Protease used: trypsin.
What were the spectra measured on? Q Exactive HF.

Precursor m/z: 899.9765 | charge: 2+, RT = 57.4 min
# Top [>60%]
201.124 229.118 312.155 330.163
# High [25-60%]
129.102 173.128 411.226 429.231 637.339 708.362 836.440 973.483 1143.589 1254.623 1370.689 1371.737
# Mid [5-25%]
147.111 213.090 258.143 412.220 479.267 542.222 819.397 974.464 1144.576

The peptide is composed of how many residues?
Number of residues: 17.

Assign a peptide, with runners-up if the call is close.
VETVVQGLHQAGTGFQK
ID confidence: 0.99

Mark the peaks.
129.102  y(1)-H2O
147.111  y(1)
201.124  a(2)
229.118  b(2)
258.143  y(2)-NH3
312.155  b(3)-H2O
330.163  b(3)
411.226  b(4)-H2O
429.231  b(4)
479.267  y(4)
637.339  y(6)
708.362  y(7)
819.397  y(8)-NH3
836.440  y(8)
973.483  y(9)
1143.589  y(11)
1254.623  y(12)-NH3